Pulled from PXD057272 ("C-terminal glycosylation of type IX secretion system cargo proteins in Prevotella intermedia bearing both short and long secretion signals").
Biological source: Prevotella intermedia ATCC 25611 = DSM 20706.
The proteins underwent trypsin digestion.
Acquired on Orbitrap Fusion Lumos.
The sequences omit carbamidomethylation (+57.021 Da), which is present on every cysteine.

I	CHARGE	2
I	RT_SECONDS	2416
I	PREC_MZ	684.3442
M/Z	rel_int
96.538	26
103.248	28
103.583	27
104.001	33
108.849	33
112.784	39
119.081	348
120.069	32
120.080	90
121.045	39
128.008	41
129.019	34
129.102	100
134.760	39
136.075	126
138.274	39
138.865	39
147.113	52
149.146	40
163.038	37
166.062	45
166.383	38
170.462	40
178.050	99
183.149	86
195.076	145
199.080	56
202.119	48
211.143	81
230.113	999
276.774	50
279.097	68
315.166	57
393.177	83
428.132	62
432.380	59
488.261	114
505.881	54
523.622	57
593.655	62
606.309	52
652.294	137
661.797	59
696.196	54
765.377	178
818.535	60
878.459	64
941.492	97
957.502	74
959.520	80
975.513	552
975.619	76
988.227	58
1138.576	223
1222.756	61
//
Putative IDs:
1. TQYPILTW[+31.9898]EGK 85%
2. none of these 15%
Modified residues: dioxidation on W8
Theoretical neutral mass: 1366.6769 Da
Precursor error: -2.2 ppm
Explained intensity: 55%
Observed mass: 1366.674 Da
Ions assigned: 230.113 is b2+ | 975.513 is y8+ | 1138.576 is y9+ | 765.377 is y6+ | 652.294 is y5+ | 136.075 is immonium Y | 488.261 is y8++ | 129.102 is y1-H2O+ | 183.149 is internal PI-CO | 393.177 is b3+ | 211.143 is internal PI | 957.502 is y8-H2O+ | 878.459 is y7+ | 315.166 is y3-H2O+ | 147.113 is y1+ | 202.119 is a2+